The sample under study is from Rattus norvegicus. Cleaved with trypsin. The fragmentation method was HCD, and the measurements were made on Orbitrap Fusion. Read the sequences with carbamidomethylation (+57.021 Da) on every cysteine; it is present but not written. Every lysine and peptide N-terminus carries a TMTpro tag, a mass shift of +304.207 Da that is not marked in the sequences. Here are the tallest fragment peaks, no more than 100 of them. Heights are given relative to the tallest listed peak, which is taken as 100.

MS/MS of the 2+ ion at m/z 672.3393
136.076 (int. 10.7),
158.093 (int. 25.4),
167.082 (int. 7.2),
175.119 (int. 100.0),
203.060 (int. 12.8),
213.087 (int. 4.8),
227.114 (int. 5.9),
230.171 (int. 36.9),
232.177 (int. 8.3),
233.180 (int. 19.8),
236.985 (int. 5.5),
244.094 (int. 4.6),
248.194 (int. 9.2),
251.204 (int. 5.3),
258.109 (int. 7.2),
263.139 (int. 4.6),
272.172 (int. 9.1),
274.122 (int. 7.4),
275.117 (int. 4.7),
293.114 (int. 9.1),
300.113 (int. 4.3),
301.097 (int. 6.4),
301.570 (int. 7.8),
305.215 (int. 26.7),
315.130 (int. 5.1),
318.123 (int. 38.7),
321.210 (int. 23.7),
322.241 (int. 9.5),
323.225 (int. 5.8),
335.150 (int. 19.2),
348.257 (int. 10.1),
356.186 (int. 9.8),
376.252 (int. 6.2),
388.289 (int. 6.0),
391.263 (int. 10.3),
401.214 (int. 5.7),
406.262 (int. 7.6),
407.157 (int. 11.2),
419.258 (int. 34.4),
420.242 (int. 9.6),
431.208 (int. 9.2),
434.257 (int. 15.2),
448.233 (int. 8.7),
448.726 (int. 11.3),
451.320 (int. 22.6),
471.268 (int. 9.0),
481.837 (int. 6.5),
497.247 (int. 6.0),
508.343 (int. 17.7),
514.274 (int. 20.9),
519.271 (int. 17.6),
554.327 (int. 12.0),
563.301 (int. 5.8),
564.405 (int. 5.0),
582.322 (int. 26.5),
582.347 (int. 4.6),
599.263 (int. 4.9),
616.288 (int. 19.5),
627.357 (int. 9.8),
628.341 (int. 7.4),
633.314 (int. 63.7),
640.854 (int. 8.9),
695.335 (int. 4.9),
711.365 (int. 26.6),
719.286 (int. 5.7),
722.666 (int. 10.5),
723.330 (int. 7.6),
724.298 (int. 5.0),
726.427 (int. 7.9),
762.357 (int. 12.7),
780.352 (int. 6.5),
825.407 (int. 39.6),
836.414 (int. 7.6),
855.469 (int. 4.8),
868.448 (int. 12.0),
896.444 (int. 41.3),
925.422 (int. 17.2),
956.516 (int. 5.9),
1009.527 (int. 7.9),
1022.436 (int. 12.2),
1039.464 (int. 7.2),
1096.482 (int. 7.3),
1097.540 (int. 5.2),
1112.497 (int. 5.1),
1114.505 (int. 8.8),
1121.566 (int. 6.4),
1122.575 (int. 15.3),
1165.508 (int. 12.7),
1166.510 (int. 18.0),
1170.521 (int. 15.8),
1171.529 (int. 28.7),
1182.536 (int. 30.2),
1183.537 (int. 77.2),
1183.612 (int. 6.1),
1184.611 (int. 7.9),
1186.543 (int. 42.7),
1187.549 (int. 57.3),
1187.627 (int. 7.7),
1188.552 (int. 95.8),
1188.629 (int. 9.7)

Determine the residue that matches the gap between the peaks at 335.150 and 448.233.
That is a gap of 113.083, so it matches leucine or isoleucine (L/I) (residue mass 113.084).

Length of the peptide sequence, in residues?
Residues: 8.

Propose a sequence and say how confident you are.
NYENALCR
Probability: 99%
Other candidates: nothing close

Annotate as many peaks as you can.
175.119 → y_1
633.314 → y_5
896.444 → b_5
825.407 → b_4
318.123 → y_2-17
419.258 → b_1
305.215 → intact tag
711.365 → b_3
582.322 → b_2
158.093 → y_1-17
616.288 → y_5-17
335.150 → y_2
519.271 → y_4
925.422 → y_7
762.357 → y_6
554.327 → a_2
868.448 → a_5
407.157 → internal-YEN
136.076 → imm(Y)
391.263 → a_1
431.208 → y_3-17
448.233 → y_3
1009.527 → b_6
315.130 → internal-ENA